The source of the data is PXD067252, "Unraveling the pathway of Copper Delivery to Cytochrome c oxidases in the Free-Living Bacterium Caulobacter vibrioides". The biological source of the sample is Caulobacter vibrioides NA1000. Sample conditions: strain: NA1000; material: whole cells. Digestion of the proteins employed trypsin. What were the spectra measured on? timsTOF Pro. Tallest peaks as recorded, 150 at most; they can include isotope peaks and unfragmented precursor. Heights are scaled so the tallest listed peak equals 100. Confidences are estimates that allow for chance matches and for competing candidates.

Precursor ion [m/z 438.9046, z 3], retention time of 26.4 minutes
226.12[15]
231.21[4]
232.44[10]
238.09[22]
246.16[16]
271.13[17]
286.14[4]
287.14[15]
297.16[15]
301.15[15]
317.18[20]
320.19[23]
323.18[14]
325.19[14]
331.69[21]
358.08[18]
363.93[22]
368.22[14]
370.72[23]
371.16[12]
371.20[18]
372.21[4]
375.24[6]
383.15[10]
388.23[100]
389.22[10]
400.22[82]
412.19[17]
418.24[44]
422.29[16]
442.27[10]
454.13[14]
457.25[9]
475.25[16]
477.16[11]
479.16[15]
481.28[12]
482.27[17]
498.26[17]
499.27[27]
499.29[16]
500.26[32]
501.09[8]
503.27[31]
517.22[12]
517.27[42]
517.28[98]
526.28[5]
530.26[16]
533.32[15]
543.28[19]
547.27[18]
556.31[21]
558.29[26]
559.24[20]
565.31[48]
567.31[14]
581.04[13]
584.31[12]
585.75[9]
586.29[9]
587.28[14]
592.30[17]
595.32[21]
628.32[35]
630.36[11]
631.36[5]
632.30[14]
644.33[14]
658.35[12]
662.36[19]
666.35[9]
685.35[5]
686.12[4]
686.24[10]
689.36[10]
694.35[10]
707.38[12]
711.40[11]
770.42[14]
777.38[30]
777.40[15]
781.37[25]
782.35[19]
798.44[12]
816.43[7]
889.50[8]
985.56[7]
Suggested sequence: GDKVVGEIEGVGR [very high]
PTMs: none
Elemental formula: C55H95N17O20
Error: -1.5 ppm
Intensity explained: 27%
Backbone bonds with an ion: 7 of 12
Source protein: Fumarylpyruvate hydrolase (CCNA_03682, A0A0H3CE09)
Protein positions: 208-220
Peak annotations: 301.15 b3; 371.20 y4-NH3; 372.21 y4-NH3 isotope; 388.23 y4; 400.22 b4; 442.27 int. DKVV; 481.28 b5-H2O; 499.27 y10-NH3 2+; 499.29 b5; 517.28 y5; 556.31 b6; 630.36 y6; 631.36 y6 isotope; 685.35 b7; 798.44 b8; 816.43 y8